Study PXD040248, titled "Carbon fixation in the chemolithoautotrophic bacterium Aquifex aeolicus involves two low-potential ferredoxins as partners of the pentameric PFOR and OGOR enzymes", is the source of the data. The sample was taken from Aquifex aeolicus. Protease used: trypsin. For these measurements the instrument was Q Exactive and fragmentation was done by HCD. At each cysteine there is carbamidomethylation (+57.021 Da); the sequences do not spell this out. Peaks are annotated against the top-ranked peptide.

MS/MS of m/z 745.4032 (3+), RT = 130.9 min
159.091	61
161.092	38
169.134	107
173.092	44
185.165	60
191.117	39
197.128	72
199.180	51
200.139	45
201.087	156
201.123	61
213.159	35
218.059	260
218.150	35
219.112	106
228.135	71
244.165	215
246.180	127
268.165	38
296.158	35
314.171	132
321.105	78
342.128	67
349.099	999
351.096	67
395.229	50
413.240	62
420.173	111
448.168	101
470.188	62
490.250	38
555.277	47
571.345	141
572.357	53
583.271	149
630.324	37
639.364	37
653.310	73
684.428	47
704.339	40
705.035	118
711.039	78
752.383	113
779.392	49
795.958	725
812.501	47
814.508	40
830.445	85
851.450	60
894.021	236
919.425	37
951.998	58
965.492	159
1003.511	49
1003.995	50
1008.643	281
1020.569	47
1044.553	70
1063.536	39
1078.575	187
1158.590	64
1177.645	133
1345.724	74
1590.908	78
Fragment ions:
246.180	y2
571.345	y5
684.428	y6
1008.643	y9
1590.908	y14
795.958	y14²⁺
894.021	y16²⁺
218.059	b2
349.099	b3
448.168	b4
1044.553	b19²⁺
321.105	a3
420.173	a4
169.134	int(VP-CO)
197.128	int(VP)
342.128	int(PED)
470.188	int(PEDQ)
583.271	int(PEDQL)
Peptide candidates:
- CGMVPVPEDQLPVKLPLDVK (confidence 0.90)
Chemical formula: C100H168N24O29S2
Bonds covered: 9 of 19
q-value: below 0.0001
Protein: Leucine--tRNA ligase subunit alpha (leuS, O66680)
Observed mass: 2233.188 Da
Residues the ladder does not order: C1-G2, P5-V6, P7-L11, P12-K14, P16-D18
Likely co-fragmented peptide: EAIVINVVYDIDK [z=2] - b2 201.087, b3 314.171, b4 413.240, y4 490.250, y5 653.310, y6 752.383, y7 851.450, y8 965.492, y9 1078.575, y10 1177.645